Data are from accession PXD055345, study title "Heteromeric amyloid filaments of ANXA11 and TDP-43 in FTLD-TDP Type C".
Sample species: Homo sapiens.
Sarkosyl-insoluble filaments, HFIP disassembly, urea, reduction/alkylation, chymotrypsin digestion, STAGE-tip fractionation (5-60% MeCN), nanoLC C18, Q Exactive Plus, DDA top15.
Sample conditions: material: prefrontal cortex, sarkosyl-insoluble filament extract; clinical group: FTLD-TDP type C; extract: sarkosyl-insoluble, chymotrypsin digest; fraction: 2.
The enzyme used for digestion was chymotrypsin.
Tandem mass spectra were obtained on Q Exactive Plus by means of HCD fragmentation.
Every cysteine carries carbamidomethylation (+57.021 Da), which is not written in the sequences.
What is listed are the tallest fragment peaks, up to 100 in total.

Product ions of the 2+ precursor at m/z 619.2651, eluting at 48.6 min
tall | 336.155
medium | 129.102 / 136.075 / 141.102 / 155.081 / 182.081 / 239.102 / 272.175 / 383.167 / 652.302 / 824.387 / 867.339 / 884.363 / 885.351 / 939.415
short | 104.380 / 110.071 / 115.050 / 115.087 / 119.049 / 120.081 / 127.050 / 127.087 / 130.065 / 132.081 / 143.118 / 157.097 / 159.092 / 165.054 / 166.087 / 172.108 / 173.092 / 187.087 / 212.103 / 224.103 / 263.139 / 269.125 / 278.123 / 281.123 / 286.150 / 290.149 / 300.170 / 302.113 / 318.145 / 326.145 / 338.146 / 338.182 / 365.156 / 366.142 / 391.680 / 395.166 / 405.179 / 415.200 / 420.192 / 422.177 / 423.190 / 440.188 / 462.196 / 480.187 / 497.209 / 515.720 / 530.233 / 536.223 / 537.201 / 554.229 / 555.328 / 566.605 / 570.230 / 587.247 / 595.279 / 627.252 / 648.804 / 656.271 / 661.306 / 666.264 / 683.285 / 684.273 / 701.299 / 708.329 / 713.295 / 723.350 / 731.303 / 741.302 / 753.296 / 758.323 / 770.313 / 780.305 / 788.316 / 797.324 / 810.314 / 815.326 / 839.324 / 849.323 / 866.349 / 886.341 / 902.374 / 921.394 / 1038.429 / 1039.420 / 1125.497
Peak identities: 182.08: y1+ +Y, 239.10: y2+ +G, 336.16: y3+ +P, 423.19: y4+ +S, 115.05: b2+ +GG, 269.13: b4+ +GP, 326.15: b5+ +G, 383.17: b6+ +G, 440.19: b7+ +G, 554.23: b8+ +N, 701.30: b9+ +F, 758.32: b10+ +G, 902.37: b12+ +GS, 318.15: y3-H2O+, 405.18: y4-H2O+, 462.20: y5-H2O+, 365.16: b6-H2O+, 422.18: b7-H2O+, 536.22: b8-H2O+, 537.20: b8-NH3+, 683.29: b9-H2O+, 684.27: b9-NH3+, 741.30: b10-NH3+, 884.36: b12-H2O+, 885.35: b12-NH3+, 1038.43: b14-H2O+, 1039.42: b14-NH3+, 127.09: int(GP-CO), 155.08: int(GP), 212.10: int(GGP), 530.23: int(PGGGNF), 120.08: Imm-F, 136.08: Imm-Y
Interpretation: GGGPGGGNFGGSPGY
Certainty: 99%
Alternatives: none close
Modifications: none | Precursor error: -0.3 ppm | Intensity explained: 54% | Protein match: Heterogeneous nuclear ribonucleoproteins A2/B1 (HNRNPA2B1, P22626) | Protein positions: 248-262 | Species: Homo sapiens